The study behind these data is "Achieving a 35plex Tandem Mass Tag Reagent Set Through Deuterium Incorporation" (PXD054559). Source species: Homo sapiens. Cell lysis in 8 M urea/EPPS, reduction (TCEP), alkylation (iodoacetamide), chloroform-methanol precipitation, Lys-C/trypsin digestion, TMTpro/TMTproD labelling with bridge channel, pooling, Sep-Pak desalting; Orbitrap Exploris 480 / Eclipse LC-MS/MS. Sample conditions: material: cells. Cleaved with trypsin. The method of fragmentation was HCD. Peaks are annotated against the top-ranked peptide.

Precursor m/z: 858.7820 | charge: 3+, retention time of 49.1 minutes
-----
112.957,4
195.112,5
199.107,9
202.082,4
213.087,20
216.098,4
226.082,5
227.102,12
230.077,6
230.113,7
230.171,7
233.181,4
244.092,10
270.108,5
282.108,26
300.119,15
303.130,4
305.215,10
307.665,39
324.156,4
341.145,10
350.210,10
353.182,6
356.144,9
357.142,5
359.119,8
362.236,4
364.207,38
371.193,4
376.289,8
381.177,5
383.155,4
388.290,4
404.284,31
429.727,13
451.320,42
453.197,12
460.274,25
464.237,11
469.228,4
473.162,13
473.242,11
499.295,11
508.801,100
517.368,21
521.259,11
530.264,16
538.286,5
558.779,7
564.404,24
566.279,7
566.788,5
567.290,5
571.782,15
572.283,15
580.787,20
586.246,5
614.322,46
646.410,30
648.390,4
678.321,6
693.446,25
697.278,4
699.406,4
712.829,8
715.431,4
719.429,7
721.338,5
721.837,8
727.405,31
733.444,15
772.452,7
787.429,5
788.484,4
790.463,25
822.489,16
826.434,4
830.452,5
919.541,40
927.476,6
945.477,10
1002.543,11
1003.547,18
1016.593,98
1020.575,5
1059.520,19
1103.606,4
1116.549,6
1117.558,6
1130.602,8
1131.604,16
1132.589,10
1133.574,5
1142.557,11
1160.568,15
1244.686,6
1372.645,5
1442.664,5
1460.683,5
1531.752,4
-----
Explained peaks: y1 +K(tmtpro) 451.320 | y2 +L 564.404 | y3 +E 693.446 | y4 +E 822.489 | y5 +P 919.541 | y5++ 460.274 | y6 +P 1016.593 | y6++ 508.801 | b1 +(tmtpro)-G 362.236 | b2 +H 499.295 | b3 +D 614.322 | b3++ 307.665 | b4 +L 727.405 | b4++ 364.207 | b5++ +M 429.727 | b6 +S 945.477 | b6++ 473.242 | b7 +N 1059.520 | b7++ 530.264 | b8 +T 1160.568 | b8++ 580.787 | b10 +PD 1372.645 | b6-H2O 927.476 | b6-H2O++ 464.237 | b7-H2O++ 521.259 | b8-H2O 1142.557 | b8-H2O++ 571.782 | b10-NH3++ 678.321 | b11-NH3 1442.664 | b11-H2O++ 721.338 | a4 699.406 | int PP 195.112 | int TP 199.107 | int SN 202.082 | int PD 213.087 | int NT 216.098 | int PE 227.102 | int PDS-H2O 282.108 | int PDS 300.119 | int SNT 303.130 | int PPE 324.156 | int PEE 356.144 | int PPEE 453.197 | int PEEL 469.228 | int PPEEL 566.279 | tag ion 305.215 | b8-H2O++ iso1 572.283 | b11-H2O++ iso1 721.837
Sequence: (tmtpro)-GHDLMSNTPDSVPPEELK(tmtpro) - 99%
Mods: a TMTpro tag on the N-terminus and a TMTpro tag on K18
Elemental formula: C99[13C]14H182N24[15N]4O37S
Calculated monoisotopic mass: 2573.3292 Da
Precursor mass error: -2.0 ppm
Matched intensity: 67%
Bonds covered: 15 of 17
Observed mass: 2573.324 Da